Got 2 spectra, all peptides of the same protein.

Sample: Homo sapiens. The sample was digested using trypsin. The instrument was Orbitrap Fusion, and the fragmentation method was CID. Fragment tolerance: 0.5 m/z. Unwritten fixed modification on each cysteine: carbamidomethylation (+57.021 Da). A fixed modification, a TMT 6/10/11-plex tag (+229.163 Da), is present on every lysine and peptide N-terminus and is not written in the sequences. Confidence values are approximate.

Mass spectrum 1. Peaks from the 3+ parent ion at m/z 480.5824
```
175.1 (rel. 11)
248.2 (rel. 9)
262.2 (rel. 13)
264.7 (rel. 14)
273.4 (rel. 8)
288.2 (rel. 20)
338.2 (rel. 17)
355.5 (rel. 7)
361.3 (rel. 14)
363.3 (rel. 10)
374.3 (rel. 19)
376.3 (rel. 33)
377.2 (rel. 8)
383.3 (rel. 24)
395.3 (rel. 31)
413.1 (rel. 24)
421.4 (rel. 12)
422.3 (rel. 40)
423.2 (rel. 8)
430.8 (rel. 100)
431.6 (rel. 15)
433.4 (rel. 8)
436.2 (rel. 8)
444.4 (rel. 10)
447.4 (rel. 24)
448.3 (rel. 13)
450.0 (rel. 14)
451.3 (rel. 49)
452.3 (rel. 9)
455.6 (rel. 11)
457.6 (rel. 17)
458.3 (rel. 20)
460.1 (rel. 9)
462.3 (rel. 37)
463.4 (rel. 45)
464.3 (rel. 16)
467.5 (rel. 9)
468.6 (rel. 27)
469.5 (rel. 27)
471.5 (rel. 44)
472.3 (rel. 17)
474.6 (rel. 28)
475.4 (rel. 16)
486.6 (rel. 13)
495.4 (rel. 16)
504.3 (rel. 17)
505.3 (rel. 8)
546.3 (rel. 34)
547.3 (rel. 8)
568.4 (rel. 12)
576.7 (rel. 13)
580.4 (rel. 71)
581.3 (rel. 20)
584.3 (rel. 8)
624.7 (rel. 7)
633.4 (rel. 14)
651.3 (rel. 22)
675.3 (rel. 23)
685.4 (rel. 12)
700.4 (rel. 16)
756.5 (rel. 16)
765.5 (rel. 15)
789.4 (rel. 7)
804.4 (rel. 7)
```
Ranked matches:
- GSTAENAEYLR, 99%
Peak labels:
y1: 175.1
y2: 288.2
b5++: 338.2
b2 or y6-H2O++: 374.3
y6++: 383.3
b6++: 395.3
b7++: 430.8
y3-H2O: 433.4
y3: 451.3
y3 13C: 452.3
b8++: 495.4
b4: 546.3
b4 13C: 547.3
y4: 580.4
y4 13C: 581.3
b10++ or y5-H2O: 633.4
y5: 651.3
b5: 675.3
y6: 765.5
b6: 789.4

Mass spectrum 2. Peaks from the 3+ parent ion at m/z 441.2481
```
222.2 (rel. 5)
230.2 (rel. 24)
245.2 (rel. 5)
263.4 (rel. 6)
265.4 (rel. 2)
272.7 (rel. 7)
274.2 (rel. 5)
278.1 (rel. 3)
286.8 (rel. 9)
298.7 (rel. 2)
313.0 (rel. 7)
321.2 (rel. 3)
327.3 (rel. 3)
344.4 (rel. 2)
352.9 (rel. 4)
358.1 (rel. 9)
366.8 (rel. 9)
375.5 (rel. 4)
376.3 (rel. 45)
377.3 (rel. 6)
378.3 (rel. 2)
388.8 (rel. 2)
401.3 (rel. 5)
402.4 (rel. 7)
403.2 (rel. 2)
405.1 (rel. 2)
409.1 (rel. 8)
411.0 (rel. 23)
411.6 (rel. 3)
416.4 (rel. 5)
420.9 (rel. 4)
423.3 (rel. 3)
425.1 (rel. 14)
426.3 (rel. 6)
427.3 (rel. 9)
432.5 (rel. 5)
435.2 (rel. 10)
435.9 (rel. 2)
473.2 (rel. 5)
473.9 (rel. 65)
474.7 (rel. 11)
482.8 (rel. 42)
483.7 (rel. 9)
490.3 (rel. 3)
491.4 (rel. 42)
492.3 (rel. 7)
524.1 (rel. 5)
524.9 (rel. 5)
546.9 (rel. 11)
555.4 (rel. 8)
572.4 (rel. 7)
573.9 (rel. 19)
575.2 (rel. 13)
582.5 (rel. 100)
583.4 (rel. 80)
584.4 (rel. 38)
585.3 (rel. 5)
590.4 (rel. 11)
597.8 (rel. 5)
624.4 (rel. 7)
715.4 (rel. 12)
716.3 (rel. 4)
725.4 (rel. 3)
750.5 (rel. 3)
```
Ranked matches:
- GRECVDK, 99%
Peak labels:
b3++: 286.8
b4++ or y4-H2O++: 366.8
y1: 376.3
y1 13C: 377.3
b6++: 473.9
y2: 491.4
y2 13C: 492.3
b3-NH3: 555.4
y3: 590.4
y4: 750.5

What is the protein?
Epidermal growth factor receptor (EGFR, P00533).

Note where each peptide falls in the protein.
GRECVDK (532-538), GSTAENAEYLR (1189-1199).

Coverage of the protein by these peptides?
18 out of 1210 residues (1%).